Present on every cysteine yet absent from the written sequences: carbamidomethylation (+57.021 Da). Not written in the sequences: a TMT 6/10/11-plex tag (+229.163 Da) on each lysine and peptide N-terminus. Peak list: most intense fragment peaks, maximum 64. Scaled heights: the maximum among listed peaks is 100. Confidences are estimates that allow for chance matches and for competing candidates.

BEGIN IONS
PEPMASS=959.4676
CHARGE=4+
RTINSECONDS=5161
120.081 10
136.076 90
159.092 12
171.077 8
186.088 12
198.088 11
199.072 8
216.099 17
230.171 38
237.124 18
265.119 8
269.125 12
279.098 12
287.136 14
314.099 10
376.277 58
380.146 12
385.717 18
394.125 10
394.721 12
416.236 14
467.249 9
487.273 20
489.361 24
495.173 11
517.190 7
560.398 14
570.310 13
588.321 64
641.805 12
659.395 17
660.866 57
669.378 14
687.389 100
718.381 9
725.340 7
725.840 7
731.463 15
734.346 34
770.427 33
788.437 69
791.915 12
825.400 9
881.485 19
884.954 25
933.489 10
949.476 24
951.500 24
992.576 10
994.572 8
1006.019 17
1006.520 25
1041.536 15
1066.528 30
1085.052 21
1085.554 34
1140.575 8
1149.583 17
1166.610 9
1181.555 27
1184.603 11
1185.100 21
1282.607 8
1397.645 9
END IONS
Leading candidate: GEATVTYDDTNAAQSAIEWFDGRDFNGNAIK 0.99
Mods: only the fixed ones
Share of listed intensity explained: 85%
Bonds covered: 23 of 30
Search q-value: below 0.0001
Protein: RNA-binding protein cabeza (caz, Q27294)
Position in protein: 170-200
Measured neutral mass: 3833.841 Da
Labelled peaks:
* 120.081 = imm F
* 136.076 = imm Y
* 159.092 = imm W
* 186.088 = int. NA
* 198.088 = int. TN-H2O
* 216.099 = int. TN
* 230.171 = intact tag
* 237.124 = int. TY-CO
* 265.119 = int. TY
* 269.125 = int. TNA-H2O
* 279.098 = int. YD
* 287.136 = int. TNA
* 376.277 = y1
* 380.146 = int. TYD
* 394.125 = int. YDD
* 416.236 = b2
* 487.273 = b3
* 489.361 = y2
* 495.173 = int. TYDD
* 560.398 = y3
* 570.310 = b4-H2O
* 588.321 = b4
* 659.395 = a5
* 660.866 = y10++
* 669.378 = b5-H2O
* 687.389 = b5
* 718.381 = y11++
* 731.463 = y5
* 770.427 = b6-H2O
* 788.437 = b6
* 791.915 = y12++
* 884.954 = y13++
* 933.489 = b7-H2O
* 949.476 = y14++
* 951.500 = b7
* 992.576 = y7
* 1006.019 = y15++
* 1006.520 = y15++ 13C
* 1041.536 = y16++
* 1066.528 = b8
* 1085.052 = y17++
* 1085.554 = y17++ 13C
* 1140.575 = y18-NH3++
* 1181.555 = b9
* 1184.603 = y19++
* 1185.100 = y19++ 13C
* 1282.607 = b10

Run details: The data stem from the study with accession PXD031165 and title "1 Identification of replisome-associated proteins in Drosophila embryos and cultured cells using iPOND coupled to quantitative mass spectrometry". Species of origin: Drosophila melanogaster. Experimental condition: extract: iPOND streptavidin pull-down of EdU-labelled nascent chromatin; multiplexed conditions: EdU pulse and thymidine chase replicates. Cleaved with trypsin. The peptide ions were fragmented by HCD.